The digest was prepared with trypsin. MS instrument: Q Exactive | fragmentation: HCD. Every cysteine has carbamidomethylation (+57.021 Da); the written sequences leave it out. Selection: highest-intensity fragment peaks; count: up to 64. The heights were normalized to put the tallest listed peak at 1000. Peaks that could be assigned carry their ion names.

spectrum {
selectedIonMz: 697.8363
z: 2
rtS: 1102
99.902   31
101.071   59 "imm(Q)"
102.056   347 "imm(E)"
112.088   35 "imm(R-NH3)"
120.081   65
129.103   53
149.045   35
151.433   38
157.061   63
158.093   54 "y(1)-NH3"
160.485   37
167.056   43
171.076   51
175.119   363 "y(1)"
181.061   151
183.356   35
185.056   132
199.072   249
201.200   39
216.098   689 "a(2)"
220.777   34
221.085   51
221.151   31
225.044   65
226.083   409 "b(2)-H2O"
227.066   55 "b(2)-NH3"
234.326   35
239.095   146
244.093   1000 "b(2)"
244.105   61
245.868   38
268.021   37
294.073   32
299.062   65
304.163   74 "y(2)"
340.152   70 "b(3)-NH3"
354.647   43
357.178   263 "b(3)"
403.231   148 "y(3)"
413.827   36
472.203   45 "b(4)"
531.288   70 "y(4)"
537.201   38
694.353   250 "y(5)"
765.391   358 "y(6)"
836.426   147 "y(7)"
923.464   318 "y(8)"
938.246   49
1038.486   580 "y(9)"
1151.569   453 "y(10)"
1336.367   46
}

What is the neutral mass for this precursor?
Using (m/z − 1.00728) × 2, the mass is 1393.658 Da.

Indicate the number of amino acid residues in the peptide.
Residues: 12.

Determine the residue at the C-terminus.
R (arginine).

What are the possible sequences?
1. NELDSAAYQVER, 99%

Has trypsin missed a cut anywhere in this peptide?
Count: 0.

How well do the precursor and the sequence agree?
Expected m/z 697.8310; deviation +7.6 ppm.

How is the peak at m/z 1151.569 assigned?
m/z 1151.569 = y(10); the last 10 residues (LDSAAYQVER), charge 1+.